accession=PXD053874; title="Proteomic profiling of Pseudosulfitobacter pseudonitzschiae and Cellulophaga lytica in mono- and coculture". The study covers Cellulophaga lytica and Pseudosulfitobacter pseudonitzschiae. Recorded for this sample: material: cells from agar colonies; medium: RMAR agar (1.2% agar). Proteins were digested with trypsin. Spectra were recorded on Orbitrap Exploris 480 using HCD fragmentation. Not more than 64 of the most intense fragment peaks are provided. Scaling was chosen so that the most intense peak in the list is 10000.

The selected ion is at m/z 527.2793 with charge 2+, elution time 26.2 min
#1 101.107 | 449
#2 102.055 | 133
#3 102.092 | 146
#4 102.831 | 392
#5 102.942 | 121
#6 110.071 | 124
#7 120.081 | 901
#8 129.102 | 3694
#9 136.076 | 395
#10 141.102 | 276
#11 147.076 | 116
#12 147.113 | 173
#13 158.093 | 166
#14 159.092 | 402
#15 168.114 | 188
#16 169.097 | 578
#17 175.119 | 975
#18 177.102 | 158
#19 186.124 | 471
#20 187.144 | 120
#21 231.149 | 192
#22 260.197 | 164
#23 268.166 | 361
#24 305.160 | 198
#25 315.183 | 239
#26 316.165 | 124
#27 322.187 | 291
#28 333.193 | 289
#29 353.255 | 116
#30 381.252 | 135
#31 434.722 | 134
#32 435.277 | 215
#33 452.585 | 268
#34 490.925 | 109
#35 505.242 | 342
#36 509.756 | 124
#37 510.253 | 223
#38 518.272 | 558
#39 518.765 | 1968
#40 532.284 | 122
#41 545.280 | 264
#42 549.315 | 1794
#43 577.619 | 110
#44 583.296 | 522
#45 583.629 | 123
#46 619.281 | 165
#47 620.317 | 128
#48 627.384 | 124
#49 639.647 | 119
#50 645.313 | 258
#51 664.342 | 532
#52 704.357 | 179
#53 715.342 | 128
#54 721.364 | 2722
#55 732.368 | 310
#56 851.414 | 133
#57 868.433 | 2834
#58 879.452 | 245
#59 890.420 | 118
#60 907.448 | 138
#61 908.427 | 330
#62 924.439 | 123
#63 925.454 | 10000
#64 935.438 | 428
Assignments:
  101.107 a1
  120.081 immonium F
  158.093 y1-NH3
  168.114 b2-H2O
  169.097 b2-NH3
  175.119 y1
  186.124 b2
  305.160 y2-NH3
  315.183 b3-H2O
  316.165 b3-NH3
  322.187 y2
  333.193 b3
  434.722 y7^2
  505.242 b5
  518.272 p-H2O^2
  518.765 p-NH3^2
  532.284 y4-NH3
  549.315 y4
  619.281 b6
  664.342 y5
  715.342 b7-NH3
  721.364 y6
  732.368 b7
  868.433 y7
  907.448 y8-H2O
  908.427 y8-NH3
  925.454 y8
Possible sequences:
#1 KGFGDNLFR - firm
Mods: none; Mass error: +3.5 ppm; Matched intensity: 71%; Bond coverage: 8 of 8; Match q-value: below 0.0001; From protein: 3-isopropylmalate dehydratase small subunit (Celly_2758, F0RAZ8); Position in protein: 38-46; Organism: Cellulophaga lytica; Observed mass: 1052.544 Da; Residues whose order the peaks leave open: none